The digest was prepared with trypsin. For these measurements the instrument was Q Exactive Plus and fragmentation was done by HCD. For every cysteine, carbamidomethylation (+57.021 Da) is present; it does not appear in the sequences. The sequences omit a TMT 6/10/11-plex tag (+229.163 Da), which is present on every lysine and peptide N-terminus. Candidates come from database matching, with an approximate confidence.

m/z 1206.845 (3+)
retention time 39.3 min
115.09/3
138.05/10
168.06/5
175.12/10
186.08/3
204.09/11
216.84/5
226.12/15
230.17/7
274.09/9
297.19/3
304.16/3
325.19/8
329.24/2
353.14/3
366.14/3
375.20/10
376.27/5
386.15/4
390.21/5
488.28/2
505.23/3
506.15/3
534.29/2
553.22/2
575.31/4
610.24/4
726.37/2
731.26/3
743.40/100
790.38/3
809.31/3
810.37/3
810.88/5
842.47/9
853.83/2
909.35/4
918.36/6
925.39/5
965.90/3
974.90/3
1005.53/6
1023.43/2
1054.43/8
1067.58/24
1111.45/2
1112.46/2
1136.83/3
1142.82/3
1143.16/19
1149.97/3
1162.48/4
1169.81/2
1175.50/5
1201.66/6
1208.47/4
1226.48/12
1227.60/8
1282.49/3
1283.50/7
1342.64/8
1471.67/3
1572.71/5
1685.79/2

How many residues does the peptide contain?
Residues: 31.

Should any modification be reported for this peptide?
Yes: oxidation on M5 and phosphorylation on S13.

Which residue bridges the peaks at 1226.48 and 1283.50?
A gap of 57.02 fits glycine (G), residue mass 57.02.

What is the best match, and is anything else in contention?
VCSSM(ox)DEGDGPGS(ph)EAELTEDCPQVPASIAER
How sure: 0.99
Other candidates: -

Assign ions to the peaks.
y1	175.12
y2	304.16
y3	375.20
y4	488.28
y5	575.31
y7	743.40
y8	842.47
y10	1067.58
y10 2+	534.29
y11	1227.60
y12	1342.64
y13	1471.67
y14	1572.71
b1	329.24
b5	810.37
b6	925.39
b7	1054.43
b8	1111.45
b9	1226.48
b10	1283.50
y7-NH3	726.37
b9-CH4SO	1162.48
b9-H2O	1208.47
internal PQ	226.12
internal PQV	325.19
internal CPQ	386.15
internal TEDC	506.15
tag ion	230.17
b8 isotope	1112.46

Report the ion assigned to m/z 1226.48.
Ion: b9. m/z: 1226.48. Corresponds to the first 9 residues (VCSSMDEGD), charge 1+.

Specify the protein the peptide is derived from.
Serine/threonine-protein kinase DCLK1b (dclk1b, B1WB53), residues 66 to 96.

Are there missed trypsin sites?
No missed sites.